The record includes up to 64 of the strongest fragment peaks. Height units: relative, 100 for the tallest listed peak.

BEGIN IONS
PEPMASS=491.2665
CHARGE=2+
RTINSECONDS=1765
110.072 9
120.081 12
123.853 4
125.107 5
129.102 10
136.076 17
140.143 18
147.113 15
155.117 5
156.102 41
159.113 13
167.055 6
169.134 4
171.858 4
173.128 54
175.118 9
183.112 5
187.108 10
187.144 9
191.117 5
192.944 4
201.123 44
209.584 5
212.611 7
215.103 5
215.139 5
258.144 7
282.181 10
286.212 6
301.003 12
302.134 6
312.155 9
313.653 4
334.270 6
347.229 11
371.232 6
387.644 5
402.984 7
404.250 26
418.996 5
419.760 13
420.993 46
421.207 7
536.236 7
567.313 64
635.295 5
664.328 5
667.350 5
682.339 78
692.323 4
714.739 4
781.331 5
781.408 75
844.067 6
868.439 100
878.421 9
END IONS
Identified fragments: y1 +K 147.113, y2 +K[+72.0211] 347.229, y3 +G 404.250, y4 +Y 567.313, y5 +D 682.339, y6 +V 781.408, y7 +S 868.439, b2 +LS 201.123, y1-H2O 129.102, y5-H2O 664.328, b2-H2O 183.112, b3-H2O 282.181, a2 173.128, int. SV-CO 159.113, int. SV 187.108, int. VD 215.103, int. GK[+72.0211] 258.144, int. SVD 302.134, int. YGK[+72.0211] 421.207, int. DYGK[+72.0211] 536.236, immonium Y 136.076
Call: LSVDYGK[+72.0211]K
Estimated confidence: probable
Elemental formula: C44H72N10O15
Calculated mass: 980.5179 Da
Precursor mass error: +0.6 ppm
Intensity explained: 65%
Observed mass: 980.518 Da
Order not fixed by the main ion series: none

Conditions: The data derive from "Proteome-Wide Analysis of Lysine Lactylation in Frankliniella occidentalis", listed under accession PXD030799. Source species: Frankliniella sp. BIOUG14947-G11. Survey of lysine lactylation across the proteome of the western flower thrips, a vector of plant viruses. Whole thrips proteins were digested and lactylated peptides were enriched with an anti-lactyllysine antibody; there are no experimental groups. Sample conditions: material: whole insect; extract: anti-lactyllysine immunoaffinity enrichment. Digestion protease: trypsin. Fragmentation by HCD; spectra measured on Q Exactive HF.